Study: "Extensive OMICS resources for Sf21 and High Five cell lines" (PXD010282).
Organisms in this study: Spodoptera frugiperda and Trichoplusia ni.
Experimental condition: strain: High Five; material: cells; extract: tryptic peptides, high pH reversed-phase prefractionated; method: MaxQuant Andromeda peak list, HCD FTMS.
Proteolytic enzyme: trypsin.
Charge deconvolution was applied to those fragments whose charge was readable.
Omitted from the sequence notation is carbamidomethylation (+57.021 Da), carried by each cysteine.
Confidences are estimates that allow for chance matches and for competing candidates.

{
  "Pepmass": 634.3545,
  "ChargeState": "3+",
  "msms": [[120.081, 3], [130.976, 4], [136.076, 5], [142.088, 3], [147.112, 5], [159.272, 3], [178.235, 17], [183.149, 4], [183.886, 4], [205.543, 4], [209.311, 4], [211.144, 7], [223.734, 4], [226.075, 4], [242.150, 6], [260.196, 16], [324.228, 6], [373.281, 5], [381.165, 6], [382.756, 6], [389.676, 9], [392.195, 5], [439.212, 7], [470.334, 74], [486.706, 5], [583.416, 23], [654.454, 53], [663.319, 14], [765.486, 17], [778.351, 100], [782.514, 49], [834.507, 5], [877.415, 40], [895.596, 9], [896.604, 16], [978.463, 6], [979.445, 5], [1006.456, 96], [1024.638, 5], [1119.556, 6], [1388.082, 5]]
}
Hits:
1. YRNTQDVELQALPLLK - 99%
PTMs: none; Molecular formula: C85H141N23O26; Mass error: -0.1 ppm; Explained intensity: 84%; Bond coverage: 11 of 15; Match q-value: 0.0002; Neutral mass: 1900.042 Da; Order taken from the database: Y1-Q5
Fragment ions: [(136.076, "imm Y"), (147.112, "y1+"), (183.149, "internal LP-CO"), (211.144, "internal LP"), (242.150, "internal LQ"), (260.196, "y2+"), (324.228, "internal LPL"), (373.281, "y3+"), (381.165, "b6-NH3++"), (389.676, "b6++"), (439.212, "b7++"), (470.334, "y4+"), (583.416, "y5+"), (654.454, "y6+"), (663.319, "b5+"), (765.486, "y7-NH3+"), (778.351, "b6+"), (782.514, "y7+"), (877.415, "b7+"), (895.596, "y8+"), (978.463, "a8+"), (1006.456, "b8+"), (1024.638, "y9+")]